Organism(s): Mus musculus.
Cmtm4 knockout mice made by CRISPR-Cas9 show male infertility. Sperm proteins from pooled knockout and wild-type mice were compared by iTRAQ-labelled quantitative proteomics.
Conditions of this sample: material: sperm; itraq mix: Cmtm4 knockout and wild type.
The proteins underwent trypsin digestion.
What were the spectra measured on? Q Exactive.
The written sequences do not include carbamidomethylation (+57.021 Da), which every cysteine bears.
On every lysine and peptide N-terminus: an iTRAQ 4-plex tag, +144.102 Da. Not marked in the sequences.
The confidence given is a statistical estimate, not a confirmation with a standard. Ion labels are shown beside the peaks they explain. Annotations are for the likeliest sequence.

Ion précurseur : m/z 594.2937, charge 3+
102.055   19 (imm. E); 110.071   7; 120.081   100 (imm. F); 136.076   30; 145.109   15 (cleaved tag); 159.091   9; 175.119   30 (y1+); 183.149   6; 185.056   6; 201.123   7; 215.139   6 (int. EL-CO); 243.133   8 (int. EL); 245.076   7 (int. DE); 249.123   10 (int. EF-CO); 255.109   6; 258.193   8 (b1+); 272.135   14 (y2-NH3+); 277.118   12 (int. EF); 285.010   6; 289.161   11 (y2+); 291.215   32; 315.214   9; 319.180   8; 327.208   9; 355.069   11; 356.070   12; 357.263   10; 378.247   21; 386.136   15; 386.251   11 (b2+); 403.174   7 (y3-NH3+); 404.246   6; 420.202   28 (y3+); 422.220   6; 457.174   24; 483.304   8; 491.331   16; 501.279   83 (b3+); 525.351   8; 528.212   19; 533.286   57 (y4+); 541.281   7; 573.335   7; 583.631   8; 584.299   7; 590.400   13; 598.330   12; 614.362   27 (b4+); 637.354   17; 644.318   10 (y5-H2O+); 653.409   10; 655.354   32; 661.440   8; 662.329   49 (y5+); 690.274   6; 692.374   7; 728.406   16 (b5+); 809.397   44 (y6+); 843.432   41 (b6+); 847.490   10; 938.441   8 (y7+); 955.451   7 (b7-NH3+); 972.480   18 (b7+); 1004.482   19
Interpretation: LQDLNDEFELMNR
Reliability: 99%
Modifications: only the fixed ones
Molecular formula: C73[13C]3H121N20[15N]O26S
Theoretical neutral mass: 1779.8583 Da
Share of listed intensity explained: 59%
Bond coverage: 12 of 12
Source protein: Dynein axonemal heavy chain 3 (Dnah3, Q8BW94)
Organism: Mus musculus
Precursor neutral mass: 1779.859 Da